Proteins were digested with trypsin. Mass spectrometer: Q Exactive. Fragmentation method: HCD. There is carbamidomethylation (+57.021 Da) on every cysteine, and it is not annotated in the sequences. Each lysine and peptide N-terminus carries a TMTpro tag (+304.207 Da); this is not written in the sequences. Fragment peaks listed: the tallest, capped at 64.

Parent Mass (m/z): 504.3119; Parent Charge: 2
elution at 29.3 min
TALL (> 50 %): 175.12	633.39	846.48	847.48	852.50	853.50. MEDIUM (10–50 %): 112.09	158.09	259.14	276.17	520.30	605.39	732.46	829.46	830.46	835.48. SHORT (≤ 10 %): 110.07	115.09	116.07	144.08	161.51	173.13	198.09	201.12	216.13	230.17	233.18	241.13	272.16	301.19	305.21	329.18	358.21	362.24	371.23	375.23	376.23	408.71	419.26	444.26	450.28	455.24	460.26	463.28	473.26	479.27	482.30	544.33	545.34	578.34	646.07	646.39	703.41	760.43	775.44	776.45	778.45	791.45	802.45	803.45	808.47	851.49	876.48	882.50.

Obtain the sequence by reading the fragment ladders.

The neutral mass calculated from the precursor m/z 504.3119 and charge 2+ is 1006.609 Da.

Take water plus a proton (19.018) as the start and read the y series from the C-terminus:
y1 175.12: +156.10 = R
y2 276.17: +101.05 = T
y3 375.23: +99.06 = V
y5 545.34: +170.11 = tentatively A + V, or G + L/I, order unknown
y6 646.39: +101.05 = T
MH+ - last y ion: 361.23 = G with the terminal +304.21

b ladder as read from the N-terminus, with a proton (1.007) as the base:
b1 362.24: +361.23 = G with the terminal +304.21
b2 463.28: +101.04 = T
b3 520.30: +57.02 = G
b4 633.39: +113.09 = L/I
b5 732.46: +99.07 = V
(MH+ - H2O) less the final b ion: 257.15 = tentatively R + T, order unknown

Matched to GTGIVTR, 1006.610 Da calc. Caveat: nothing in these steps tells L from I.

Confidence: confident
Assigned peaks: immonium R-NH3 (112.09) | y1-NH3 (158.09) | y1 (175.12) | y2-NH3 (259.14) | internal-TGI (272.16) | y2 (276.17) | tag ion (305.21) | y3-NH3 (358.21) | b1 (362.24) | internal-TGIV (371.23) | y3 (375.23) | b2 (463.28) | b3 (520.30) | y5 (545.34) | a4 (605.39) | b4 (633.39) | y6 (646.39) | b5 (732.46)